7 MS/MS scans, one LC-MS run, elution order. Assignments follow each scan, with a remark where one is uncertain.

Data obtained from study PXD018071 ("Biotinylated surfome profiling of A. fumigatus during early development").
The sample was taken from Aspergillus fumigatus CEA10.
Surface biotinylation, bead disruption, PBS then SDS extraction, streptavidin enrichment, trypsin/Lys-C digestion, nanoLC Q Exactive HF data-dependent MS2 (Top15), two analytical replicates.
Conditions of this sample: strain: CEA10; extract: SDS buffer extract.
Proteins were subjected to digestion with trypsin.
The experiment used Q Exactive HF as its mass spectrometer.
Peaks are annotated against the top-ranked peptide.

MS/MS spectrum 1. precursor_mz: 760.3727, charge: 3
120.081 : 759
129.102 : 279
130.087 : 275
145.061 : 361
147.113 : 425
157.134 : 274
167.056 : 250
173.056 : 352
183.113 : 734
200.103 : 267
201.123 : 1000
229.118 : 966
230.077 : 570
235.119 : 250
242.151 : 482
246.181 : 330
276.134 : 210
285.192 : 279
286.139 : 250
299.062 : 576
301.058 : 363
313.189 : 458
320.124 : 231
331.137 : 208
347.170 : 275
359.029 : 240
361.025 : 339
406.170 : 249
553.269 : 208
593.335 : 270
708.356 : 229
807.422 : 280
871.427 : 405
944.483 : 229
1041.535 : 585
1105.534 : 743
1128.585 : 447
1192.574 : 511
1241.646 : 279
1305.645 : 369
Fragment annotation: 120.081 (imm F); 129.102 (y1-H2O); 130.087 (y1-NH3); 145.061 (int. DG-CO); 147.113 (y1); 173.056 (int. DG); 200.103 (int. AGA); 201.123 (a2); 229.118 (b2); 230.077 (int. DGG); 235.119 (int. PH); 242.151 (int. GAI); 246.181 (y2); 276.134 (int. GFA); 286.139 (b3); 313.189 (int. AGAI); 320.124 (int. N[Deamidated]GF); 347.170 (int. FAGA); 553.269 (y9++); 593.335 (y5); 708.356 (y6); 807.422 (y7-CH4SO); 871.427 (y7); 944.483 (y8-CH4SO); 1041.535 (y9-CH4SO); 1105.534 (y9); 1192.574 (y10); 1241.646 (y11-CH4SO); 1305.645 (y11)
Suggested sequence: LDGGN[Deamidated]GFAGAIISPHYDSM[Oxidation]LVK - good, 90%
Source protein: Pyruvate carboxylase (KXV57_001557, A0A8H4IDC9)
Species: Aspergillus fumigatus
Measured neutral mass: 2278.096 Da

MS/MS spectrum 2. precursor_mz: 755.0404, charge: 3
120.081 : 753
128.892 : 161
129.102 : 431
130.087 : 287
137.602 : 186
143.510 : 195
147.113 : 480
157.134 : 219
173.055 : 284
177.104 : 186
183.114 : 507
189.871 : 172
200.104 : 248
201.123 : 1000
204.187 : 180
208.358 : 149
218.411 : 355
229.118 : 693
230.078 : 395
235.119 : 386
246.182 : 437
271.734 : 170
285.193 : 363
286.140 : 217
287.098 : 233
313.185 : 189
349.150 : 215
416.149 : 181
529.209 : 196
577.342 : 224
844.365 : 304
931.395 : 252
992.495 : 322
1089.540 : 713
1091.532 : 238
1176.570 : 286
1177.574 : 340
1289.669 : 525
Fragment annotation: 120.081 (imm F); 129.102 (y1-H2O); 130.087 (y1-NH3); 147.113 (y1); 173.055 (int. DG); 200.104 (int. AGA); 201.123 (a2); 229.118 (b2); 230.078 (int. DGG); 235.119 (int. PH); 246.182 (y2); 286.140 (b3); 287.098 (int. GGN[Deamidated]G); 313.185 (int. AGAI); 577.342 (y5); 992.495 (y8); 1089.540 (y9); 1176.570 (y10); 1177.574 (y10 M+1); 1289.669 (y11)
Suggested sequence: LDGGN[Deamidated]GFAGAIISPHYDSMLVK - good, 90%
Source protein: Pyruvate carboxylase (KXV57_001557, A0A8H4IDC9)
Species: Aspergillus fumigatus
Measured neutral mass: 2262.099 Da

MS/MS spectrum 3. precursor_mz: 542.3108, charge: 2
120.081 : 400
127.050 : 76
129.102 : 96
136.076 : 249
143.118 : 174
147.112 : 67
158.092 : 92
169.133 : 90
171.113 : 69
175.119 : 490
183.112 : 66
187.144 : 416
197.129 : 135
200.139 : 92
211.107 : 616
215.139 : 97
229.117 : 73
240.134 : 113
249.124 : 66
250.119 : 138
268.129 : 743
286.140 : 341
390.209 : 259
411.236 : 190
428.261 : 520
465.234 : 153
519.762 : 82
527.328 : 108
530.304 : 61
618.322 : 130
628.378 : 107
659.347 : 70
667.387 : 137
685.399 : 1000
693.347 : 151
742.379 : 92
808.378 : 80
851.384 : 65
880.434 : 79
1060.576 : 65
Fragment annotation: 143.118 (int. GI-CO); 158.092 (y1-NH3); 169.133 (int. VP-CO); 171.113 (int. GI); 175.119 (y1); 197.129 (int. VP); 211.107 (b2-H2O); 229.117 (b2); 268.129 (b3-H2O); 286.140 (b3); 411.236 (y4-NH3); 428.261 (y4); 527.328 (y5); 628.378 (y6); 667.387 (y7-H2O); 685.399 (y7)
Suggested sequence: [Formyl]-ISGIGTVPVGR - good, 90%
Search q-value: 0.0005
Measured neutral mass: 1082.607 Da

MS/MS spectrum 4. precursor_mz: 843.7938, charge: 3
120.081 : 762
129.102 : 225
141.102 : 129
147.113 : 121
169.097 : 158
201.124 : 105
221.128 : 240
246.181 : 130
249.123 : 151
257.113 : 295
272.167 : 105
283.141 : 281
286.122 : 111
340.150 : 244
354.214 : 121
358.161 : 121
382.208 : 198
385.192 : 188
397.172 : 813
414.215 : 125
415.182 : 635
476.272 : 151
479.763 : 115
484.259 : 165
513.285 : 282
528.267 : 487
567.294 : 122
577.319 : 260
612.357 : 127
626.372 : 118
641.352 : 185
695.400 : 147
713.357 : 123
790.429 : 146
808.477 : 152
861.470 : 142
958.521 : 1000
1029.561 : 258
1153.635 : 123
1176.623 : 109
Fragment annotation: 120.081 (imm F); 129.102 (y1-H2O); 141.102 (int. AP-CO); 147.113 (y1); 169.097 (int. AP); 201.124 (int. VT); 221.128 (int. TF-CO); 246.181 (y2); 249.123 (int. TF); 257.113 (b2); 283.141 (int. PAN); 286.122 (int. PGM); 340.150 (b3-H2O); 358.161 (b3); 382.208 (int. PANV); 385.192 (int. PGMV); 397.172 (b4-H2O); 414.215 (int. KPGM); 415.182 (b4); 476.272 (y4); 479.763 (y9++); 484.259 (int. PGMVV); 528.267 (b5); 577.319 (y5); 641.352 (b6); 790.429 (y7); 861.470 (y8); 958.521 (y9); 1029.561 (y10); 1153.635 (b11); 1176.623 (y11)
Suggested sequence: [Formyl]-VETGIIKPGMVVTFAPANVTTEVK - good, 90%
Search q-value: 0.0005
Measured neutral mass: 2528.360 Da

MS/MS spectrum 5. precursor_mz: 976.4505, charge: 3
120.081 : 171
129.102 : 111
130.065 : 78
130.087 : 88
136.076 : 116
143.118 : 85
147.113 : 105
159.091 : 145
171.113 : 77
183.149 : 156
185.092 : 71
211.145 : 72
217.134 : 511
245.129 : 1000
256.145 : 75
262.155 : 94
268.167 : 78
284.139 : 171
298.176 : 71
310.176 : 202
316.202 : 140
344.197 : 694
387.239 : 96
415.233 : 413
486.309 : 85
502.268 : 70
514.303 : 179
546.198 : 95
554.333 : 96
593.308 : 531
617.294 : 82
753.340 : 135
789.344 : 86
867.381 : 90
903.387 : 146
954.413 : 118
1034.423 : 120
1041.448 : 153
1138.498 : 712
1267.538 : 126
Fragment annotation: 120.081 (imm F); 129.102 (y1-H2O); 130.087 (y1-NH3); 136.076 (imm Y); 143.118 (a2); 147.113 (y1); 159.091 (imm W); 171.113 (b2); 183.149 (int. PI-CO); 185.092 (int. PS); 211.145 (int. PI); 217.134 (int. PF-CO); 245.129 (int. PF); 256.145 (int. PW-CO); 268.167 (b3); 284.139 (int. PW); 298.176 (int. PIS); 310.176 (y2); 344.197 (int. VPF); 387.239 (a4); 415.233 (b4); 486.309 (a5); 502.268 (int. PISGF); 514.303 (b5); 546.198 (int. PSSNC[Carbamidomethyl]); 554.333 (int. PFVPI); 593.308 (y4); 617.294 (int. PISGFN[Deamidated]); 753.340 (y5); 867.381 (y6); 954.413 (y7); 1041.448 (y8); 1138.498 (y9); 1267.538 (y10)
Suggested sequence: AVPFVPISGFN[Deamidated]GDNMLEPSSNC[Carbamidomethyl]PWYK - fair, 70% / AVPFVPISGFNGDN[Deamidated]MLEPSSNC[Carbamidomethyl]PWYK - speculative, 20%
Measured neutral mass: 2926.330 Da

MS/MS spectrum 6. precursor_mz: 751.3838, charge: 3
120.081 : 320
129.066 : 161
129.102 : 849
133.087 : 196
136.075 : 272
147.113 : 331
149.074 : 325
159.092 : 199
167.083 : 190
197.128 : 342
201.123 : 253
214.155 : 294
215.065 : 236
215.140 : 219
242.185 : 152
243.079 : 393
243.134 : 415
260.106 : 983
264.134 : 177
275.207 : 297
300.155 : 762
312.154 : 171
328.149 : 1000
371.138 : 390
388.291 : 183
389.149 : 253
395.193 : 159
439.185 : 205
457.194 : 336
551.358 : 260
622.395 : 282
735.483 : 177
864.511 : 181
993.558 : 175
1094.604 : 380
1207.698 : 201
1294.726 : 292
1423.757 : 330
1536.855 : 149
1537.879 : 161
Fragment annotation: 129.102 (y1-H2O); 136.075 (imm Y); 147.113 (y1); 197.128 (int. LT-H2O); 201.123 (int. SL); 215.065 (b2); 215.140 (int. LT); 242.185 (int. LK); 243.134 (int. LE); 260.106 (int. MQ); 275.207 (y2); 300.155 (a3); 328.149 (b3); 371.138 (int. EMQ-H2O); 388.291 (y3); 389.149 (int. EMQ); 439.185 (b4-H2O); 457.194 (b4); 551.358 (y4); 622.395 (y5); 735.483 (y6); 864.511 (y7); 993.558 (y8); 1094.604 (y9); 1207.698 (y10); 1294.726 (y11); 1423.757 (y12); 1536.855 (y13)
Suggested sequence: [Formyl]-ADLEMQIESLTEELAYLKK - good, 85%
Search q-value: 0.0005
Source protein: Keratin, type I cytoskeletal 10 (KRT10, P13645)
Species: Homo sapiens
Measured neutral mass: 2251.130 Da

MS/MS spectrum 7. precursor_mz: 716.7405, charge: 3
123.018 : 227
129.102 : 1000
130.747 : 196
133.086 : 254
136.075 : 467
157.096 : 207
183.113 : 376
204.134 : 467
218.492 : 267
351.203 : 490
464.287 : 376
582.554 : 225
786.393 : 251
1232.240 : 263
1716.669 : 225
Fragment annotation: 129.102 (a2); 136.075 (imm Y); 157.096 (b2); 204.134 (y2); 351.203 (y3); 464.287 (y4)
Suggested sequence: GVAGAGVLSIYDQVQLILFGK - tentative, 60%
Measured neutral mass: 2147.200 Da